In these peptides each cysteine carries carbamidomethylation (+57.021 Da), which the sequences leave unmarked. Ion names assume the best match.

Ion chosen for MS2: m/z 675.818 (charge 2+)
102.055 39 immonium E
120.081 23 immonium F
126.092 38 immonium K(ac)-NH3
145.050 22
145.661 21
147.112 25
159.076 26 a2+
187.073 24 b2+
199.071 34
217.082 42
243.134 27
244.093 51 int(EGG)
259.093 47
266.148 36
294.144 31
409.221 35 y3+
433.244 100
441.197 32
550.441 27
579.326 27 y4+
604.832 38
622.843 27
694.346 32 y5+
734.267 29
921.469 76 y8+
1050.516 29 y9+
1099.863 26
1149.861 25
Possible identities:
* GENEGGIDK(ac)FSR (confidence 99%)
Elemental formula: C56H87N17O22 | Calculated monoisotopic mass: 1349.6212 Da | Share of listed intensity explained: 40% | Bonds covered: 6 of 11 | Termini: one end was not made by the enzyme

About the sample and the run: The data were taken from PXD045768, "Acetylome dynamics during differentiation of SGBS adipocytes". Species sampled: Homo sapiens. Recorded for this sample: strain: SGBS; material: differentiating adipocytes (cells); treatment: adipogenic differentiation; extract: acetyl-lysine immunoaffinity enriched peptides. For digestion, trypsin was used. Mass spectrometer: Q Exactive HF.